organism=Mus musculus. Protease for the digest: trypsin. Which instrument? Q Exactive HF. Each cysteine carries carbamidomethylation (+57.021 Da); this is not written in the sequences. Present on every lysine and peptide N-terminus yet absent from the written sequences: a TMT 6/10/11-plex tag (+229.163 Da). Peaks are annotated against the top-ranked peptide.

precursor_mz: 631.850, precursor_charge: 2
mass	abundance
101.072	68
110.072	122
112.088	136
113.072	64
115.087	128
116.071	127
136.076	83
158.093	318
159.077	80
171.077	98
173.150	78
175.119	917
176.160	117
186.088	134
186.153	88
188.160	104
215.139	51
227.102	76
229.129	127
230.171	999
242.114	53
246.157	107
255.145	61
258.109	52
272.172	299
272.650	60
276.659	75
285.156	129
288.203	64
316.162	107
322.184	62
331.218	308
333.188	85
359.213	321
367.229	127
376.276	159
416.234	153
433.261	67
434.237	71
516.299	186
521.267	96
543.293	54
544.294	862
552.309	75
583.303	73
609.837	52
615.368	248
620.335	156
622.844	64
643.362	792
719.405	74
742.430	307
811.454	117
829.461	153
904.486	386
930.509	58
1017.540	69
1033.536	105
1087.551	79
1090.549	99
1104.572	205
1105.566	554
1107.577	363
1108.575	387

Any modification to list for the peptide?
Nope.

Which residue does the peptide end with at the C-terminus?
R = arginine.

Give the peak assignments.
175.119 [y1]; 246.157 [y2]; 333.188 [y3]; 434.237 [y4]; 521.267 [y5]; 620.335 [y6]; 719.405 [y7]; 904.486 [y9]; 359.213 [b1]; 416.234 [b2]; 544.294 [b3]; 643.362 [b4]; 742.430 [b5]; 829.461 [b6]; 930.509 [b7]; 1017.540 [b8]; 158.093 [y1-NH3]; 229.129 [y2-NH3]; 316.162 [y3-NH3]; 811.454 [b6-H2O]; 331.218 [a1]; 516.299 [a3]; 615.368 [a4]; 622.844 [prec-H2O++]; 159.077 [internal SA]; 186.088 [internal GQ]; 285.156 [internal GQV]; 101.072 [Imm-Q]; 112.088 [Imm-R-NH3]; 230.171 [whole tag]

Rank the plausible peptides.
EGQVVSTSAR 99%

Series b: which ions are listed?
b1, b2, b3, b4, b5, b6, b7 and b8.

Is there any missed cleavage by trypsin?
None.

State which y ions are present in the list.
y1, y2, y3, y4, y5, y6, y7 and y9.